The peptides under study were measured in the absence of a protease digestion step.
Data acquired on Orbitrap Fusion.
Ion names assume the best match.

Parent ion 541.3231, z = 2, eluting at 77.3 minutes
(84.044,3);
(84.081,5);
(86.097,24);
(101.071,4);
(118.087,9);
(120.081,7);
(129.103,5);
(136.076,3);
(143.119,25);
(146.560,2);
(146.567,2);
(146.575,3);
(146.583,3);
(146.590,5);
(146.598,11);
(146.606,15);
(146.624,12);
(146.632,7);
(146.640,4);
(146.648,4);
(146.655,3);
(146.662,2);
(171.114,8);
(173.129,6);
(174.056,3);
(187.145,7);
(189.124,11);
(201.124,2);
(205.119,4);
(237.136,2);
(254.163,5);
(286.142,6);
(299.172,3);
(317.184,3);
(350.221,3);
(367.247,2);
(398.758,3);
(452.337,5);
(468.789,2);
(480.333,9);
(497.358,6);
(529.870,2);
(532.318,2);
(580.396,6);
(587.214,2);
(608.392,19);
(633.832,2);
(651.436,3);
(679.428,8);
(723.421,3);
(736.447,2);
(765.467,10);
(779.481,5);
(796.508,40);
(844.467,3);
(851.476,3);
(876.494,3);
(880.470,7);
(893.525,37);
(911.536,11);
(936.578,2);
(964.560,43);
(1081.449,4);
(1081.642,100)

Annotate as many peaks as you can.
118.087 y1+; 189.124 y2+; 317.184 y3+; 796.508 y7+; 398.758 y7++; 911.536 y8+; 171.114 b2+; 286.142 b3+; 765.467 b7+; 893.525 b8+; 964.560 b9+; 299.172 y3-H2O+; 779.481 y7-NH3+; 876.494 b8-NH3+; 143.119 a2+; 532.318 precursor-H2O++; 1081.642 precursor+; 254.163 internal PR; 367.247 internal PRL; 480.333 internal PRLL; 608.392 internal PRLLQ; 679.428 internal PRLLQA; 84.044 immonium Q-NH3; 86.097 immonium L/I; 101.071 immonium Q

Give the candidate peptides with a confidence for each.
GLDPRLLQAV
Confidence: confident, 99%
Other contenders: -

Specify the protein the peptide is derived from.
Probable ATP-dependent RNA helicase DDX56 (DDX56, Q9NY93), residues 13 to 22.

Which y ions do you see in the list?
y1, y2, y3, y7 and y8.

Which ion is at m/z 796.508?
Ion: y7+. m/z: 796.508. Corresponds to the last 7 residues (PRLLQAV), charge 1+.

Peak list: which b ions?
b2, b3, b7, b8 and b9.